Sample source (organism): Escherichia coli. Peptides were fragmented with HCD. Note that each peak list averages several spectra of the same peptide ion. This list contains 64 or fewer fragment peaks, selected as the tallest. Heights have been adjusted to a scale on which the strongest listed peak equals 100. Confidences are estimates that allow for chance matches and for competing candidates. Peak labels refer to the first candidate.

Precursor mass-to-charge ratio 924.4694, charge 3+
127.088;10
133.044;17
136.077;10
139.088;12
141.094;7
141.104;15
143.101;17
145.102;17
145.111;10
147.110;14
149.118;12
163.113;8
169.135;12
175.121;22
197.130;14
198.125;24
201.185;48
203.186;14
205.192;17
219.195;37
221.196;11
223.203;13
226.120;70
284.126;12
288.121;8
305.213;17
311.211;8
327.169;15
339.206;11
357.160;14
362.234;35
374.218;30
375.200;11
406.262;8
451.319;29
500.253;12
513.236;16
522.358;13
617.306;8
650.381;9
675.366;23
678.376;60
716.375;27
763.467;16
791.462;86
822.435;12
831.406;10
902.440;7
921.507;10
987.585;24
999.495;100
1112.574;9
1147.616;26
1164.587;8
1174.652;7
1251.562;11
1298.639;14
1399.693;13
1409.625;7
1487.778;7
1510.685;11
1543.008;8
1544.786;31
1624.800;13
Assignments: 175.121 -> y1; 374.218 -> y3; 617.306 -> y5; 716.375 -> y6; 831.406 -> y7; 902.440 -> y8; 999.495 -> y9; 500.253 -> y9++; 1112.574 -> y10; 1298.639 -> y12; 1399.693 -> y13; 1624.800 -> y15; 406.262 -> b1; 678.376 -> b4; 791.462 -> b5; 987.585 -> b7; 1147.616 -> b8; 650.381 -> a4; 763.467 -> a5; 284.126 -> internal PAD; 288.121 -> internal TGE; 327.169 -> internal PQT; 339.206 -> internal QIP; 357.160 -> internal PVC[Carbamidomethyl]; 513.236 -> internal PQTGE; 133.044 -> immonium C(cam); 305.213 -> whole tag
Sequence: [iTRAQ8plex]-TSGQIPVC[Carbamidomethyl]PQTGEIPADVQDQAR
Confidence: 99%
Calculated mass: 2770.3863 Da
Protein match: Putative reactive intermediate deaminase TdcF (tdcF, P0AGL2)
Location: 29-51
Taxon: Escherichia coli